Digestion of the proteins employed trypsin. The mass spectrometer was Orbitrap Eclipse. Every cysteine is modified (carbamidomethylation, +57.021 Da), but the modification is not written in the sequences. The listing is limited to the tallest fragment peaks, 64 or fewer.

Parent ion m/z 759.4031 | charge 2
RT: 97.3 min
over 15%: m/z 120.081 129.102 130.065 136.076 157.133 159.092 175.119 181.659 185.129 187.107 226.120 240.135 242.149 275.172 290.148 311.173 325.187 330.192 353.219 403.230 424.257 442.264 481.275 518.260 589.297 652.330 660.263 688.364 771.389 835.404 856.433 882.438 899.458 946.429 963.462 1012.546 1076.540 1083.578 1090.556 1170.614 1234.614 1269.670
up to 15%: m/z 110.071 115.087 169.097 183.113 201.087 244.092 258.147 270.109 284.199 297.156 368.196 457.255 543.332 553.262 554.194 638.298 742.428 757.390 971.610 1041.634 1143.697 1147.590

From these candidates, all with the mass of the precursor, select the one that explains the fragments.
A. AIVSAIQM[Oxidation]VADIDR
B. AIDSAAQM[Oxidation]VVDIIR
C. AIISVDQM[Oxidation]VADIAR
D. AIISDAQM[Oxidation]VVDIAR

The answer is AIVSAIQM[Oxidation]VADIDR, option A.

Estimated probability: 99%
Marked peaks: 157.133 = a2+ | 175.119 = y1+ | 185.129 = b2+ | 240.135 = int(VSA-H2O) | 258.147 = int(VSA) | 284.199 = b3+ | 290.148 = y2+ | 353.219 = b4-H2O+ | 403.230 = y3+ | 424.257 = b5-H2O+ | 442.264 = b5+ | 518.260 = y4+ | 589.297 = y5+ | 688.364 = y6+ | 835.404 = y7+ | 899.458 = y8-CH4SO+ | 946.429 = y8-NH3+ | 963.462 = y8+ | 1012.546 = y9-CH4SO+ | 1076.540 = y9+ | 1083.578 = y10-CH4SO+ | 1147.590 = y10+ | 1170.614 = y11-CH4SO+ | 1234.614 = y11+